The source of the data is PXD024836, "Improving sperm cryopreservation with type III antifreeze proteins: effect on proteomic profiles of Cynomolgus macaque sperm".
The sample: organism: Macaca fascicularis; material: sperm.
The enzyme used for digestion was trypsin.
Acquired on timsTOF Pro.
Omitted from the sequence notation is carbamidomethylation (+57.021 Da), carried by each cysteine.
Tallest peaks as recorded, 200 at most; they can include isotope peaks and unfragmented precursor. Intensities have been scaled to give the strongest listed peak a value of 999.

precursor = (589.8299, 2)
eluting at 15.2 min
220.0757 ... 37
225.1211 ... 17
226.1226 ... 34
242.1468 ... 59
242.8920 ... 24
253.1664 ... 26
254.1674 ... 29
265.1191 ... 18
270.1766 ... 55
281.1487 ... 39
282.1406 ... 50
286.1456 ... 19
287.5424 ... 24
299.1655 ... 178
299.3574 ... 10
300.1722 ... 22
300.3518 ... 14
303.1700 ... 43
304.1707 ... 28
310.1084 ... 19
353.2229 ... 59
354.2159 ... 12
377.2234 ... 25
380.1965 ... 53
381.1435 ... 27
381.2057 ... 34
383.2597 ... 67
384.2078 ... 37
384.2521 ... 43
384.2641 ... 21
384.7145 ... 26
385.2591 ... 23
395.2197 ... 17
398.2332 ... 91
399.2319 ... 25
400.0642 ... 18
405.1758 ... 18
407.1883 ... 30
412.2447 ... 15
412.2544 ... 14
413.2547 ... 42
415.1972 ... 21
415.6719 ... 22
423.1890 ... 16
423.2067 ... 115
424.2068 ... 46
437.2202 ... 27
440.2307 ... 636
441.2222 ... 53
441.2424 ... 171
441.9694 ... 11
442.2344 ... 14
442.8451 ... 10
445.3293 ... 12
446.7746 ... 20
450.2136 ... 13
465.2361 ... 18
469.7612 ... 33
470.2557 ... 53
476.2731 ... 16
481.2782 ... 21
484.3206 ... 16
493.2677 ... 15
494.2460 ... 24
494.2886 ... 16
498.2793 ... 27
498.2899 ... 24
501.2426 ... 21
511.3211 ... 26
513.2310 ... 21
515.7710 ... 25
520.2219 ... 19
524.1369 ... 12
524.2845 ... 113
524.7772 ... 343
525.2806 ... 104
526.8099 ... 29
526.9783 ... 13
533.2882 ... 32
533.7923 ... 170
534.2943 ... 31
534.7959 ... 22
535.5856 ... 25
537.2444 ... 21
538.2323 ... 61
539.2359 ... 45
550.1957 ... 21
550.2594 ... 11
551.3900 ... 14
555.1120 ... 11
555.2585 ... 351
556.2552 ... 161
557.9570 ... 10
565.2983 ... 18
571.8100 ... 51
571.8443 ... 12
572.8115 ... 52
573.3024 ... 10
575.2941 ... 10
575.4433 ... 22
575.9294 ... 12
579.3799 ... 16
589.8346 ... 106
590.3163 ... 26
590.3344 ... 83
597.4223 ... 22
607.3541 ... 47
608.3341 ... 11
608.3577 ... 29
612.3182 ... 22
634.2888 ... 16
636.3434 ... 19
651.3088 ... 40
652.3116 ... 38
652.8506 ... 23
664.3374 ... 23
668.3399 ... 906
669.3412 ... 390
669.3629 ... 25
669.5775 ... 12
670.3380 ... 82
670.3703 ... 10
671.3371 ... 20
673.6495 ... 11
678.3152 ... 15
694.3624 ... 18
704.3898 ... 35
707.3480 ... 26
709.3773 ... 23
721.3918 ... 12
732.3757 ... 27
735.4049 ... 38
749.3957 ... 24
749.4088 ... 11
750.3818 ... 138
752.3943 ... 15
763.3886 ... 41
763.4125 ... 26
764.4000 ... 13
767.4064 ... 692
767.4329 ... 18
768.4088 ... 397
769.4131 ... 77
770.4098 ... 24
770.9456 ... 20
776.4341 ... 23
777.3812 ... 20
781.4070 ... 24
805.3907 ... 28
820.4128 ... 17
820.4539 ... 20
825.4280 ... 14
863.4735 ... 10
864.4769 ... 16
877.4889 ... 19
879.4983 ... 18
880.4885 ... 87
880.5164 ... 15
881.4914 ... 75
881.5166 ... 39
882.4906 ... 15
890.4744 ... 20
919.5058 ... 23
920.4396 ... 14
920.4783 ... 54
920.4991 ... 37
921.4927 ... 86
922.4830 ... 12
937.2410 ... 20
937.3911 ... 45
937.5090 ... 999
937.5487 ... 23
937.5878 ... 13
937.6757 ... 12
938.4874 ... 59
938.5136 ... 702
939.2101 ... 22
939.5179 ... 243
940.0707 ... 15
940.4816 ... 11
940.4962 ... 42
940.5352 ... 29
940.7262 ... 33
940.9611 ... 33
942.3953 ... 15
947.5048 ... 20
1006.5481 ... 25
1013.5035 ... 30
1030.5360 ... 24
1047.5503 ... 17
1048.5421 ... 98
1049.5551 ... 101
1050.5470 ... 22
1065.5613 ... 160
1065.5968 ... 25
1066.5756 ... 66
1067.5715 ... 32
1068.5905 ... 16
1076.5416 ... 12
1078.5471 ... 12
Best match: IQGLVLDHGAR - 0.99
Mods: none
Elemental formula: C51H87N17O15
Calculated monoisotopic mass: 1177.6568 Da
Explained intensity: 56%
Specificity: one end was not made by the enzyme
Assigned peaks: 303.1700 [y3], 440.2307 [y4], 555.2585 [y5], 668.3399 [y6], 767.4064 [y7], 384.2078 [y7(2+)], 880.4885 [y8], 937.5090 [y9], 1065.5613 [y10], 533.2882 [y10(2+)], 242.1468 [b2], 299.1655 [b3], 412.2544 [b4], 511.3211 [b5], 286.1456 [y3-17], 423.2067 [y4-17], 537.2444 [y5-18], 538.2323 [y5-17], 651.3088 [y6-17], 749.3957 [y7-18], 750.3818 [y7-17], 919.5058 [y9-18], 920.4783 [y9-17], 1047.5503 [y10-18], 1048.5421 [y10-17], 524.2845 [y10-18(2+)], 524.7772 [y10-17(2+)], 225.1211 [b2-17], 282.1406 [b3-17], 395.2197 [b4-17], 494.2886 [b5-17], 270.1766 [internal GLV], 310.1084 [internal DHG], 383.2597 [internal GLVL], 398.2332 [internal QGLV], 300.1722 [b3+i], 384.2641 [internal GLVL+i], 424.2068 [y4-17+i], 525.2806 [y10-17(2+)+i], 539.2359 [y5-17+i], 669.3412 [y6+i], 768.4088 [y7+i], 769.4131 [y7+2i], 770.4098 [y7+3i], 881.4914 [y8+i], 882.4906 [y8+2i]